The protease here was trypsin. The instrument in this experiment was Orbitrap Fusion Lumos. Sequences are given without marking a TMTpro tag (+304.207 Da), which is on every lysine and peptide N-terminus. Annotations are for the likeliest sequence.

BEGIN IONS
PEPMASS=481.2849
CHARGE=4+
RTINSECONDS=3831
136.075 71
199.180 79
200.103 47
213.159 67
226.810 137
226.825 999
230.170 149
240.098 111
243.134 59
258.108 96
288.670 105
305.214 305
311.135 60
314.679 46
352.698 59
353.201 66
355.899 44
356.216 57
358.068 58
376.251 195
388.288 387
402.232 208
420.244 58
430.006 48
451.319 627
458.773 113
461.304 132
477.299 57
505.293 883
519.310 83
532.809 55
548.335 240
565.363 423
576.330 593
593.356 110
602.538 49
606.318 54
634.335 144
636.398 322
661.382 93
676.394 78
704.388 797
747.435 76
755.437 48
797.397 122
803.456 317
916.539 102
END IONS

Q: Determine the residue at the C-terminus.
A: Residue: lysine (K).

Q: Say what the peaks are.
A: 451.319: y1 | 565.363: y2 | 636.398: y3 | 376.251: b1 | 505.293: b2 | 576.330: b3 | 704.388: b4 | 803.456: b5 | 916.539: b6 | 747.435: y4-NH3 | 477.299: a2 | 548.335: a3 | 676.394: a4 | 200.103: AQ internal | 213.159: VI internal | 240.098: EQ-H2O internal | 243.134: IE internal | 258.108: EQ internal | 356.216: IIE internal | 305.214: whole tag

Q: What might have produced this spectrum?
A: AEAQVIIEQANK
Match confidence: 99%
Other contenders: none

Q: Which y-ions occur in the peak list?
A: y1, y2 and y3.